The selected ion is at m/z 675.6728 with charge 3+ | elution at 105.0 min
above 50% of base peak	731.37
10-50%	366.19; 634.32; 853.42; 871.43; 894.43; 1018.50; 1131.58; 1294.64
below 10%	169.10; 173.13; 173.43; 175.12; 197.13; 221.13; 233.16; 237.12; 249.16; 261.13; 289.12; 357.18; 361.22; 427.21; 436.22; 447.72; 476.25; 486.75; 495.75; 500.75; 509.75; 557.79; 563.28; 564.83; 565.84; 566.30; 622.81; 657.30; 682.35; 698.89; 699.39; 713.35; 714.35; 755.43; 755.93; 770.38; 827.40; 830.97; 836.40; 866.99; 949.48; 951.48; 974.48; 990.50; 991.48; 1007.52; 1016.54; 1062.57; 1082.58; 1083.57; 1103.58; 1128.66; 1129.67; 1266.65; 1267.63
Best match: DGQRAELTFLYPASDSVR, confident, 99%
Elemental formula: C88H137N25O30 | Explained intensity: 81% | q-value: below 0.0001 | Protein match: ABC transporter, substrate-binding protein, family 5 (CLOSTASPAR_05210, C0D7G3) | Protein positions: 384-401 | Protein's organism: [Clostridium] asparagiforme | Residues the ladder does not order: D1-E6, S16-V17
Assignments:
- 169.10: int(PA)
- 175.12: y_1
- 261.13: int(YP)
- 357.18: y_7-18(2+)
- 361.22: y_3
- 366.19: y_7(2+)
- 427.21: b_8-18(2+)
- 436.22: b_8(2+)
- 447.72: y_8(2+)
- 476.25: y_4
- 495.75: y_9-17(2+)
- 500.75: b_9-18(2+)
- 509.75: b_9(2+)
- 563.28: y_5
- 566.30: b_10(2+)
- 634.32: y_6
- 657.30: b_6
- 713.35: y_7-18
- 714.35: y_7-17
- 731.37: y_7
- 770.38: b_7
- 853.42: b_8-18
- 871.43: b_8
- 894.43: y_8
- 990.50: y_9-17
- 1007.52: y_9
- 1018.50: b_9
- 1103.58: a_10
- 1131.58: b_10
- 1266.65: a_11
- 1294.64: b_11

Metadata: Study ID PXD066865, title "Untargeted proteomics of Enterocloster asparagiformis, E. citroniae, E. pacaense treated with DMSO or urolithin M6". Sample details: material: cell lysate; treatment: vehicle (DMSO); time: 4 h. For digestion, trypsin was used. The instrument was Orbitrap Fusion.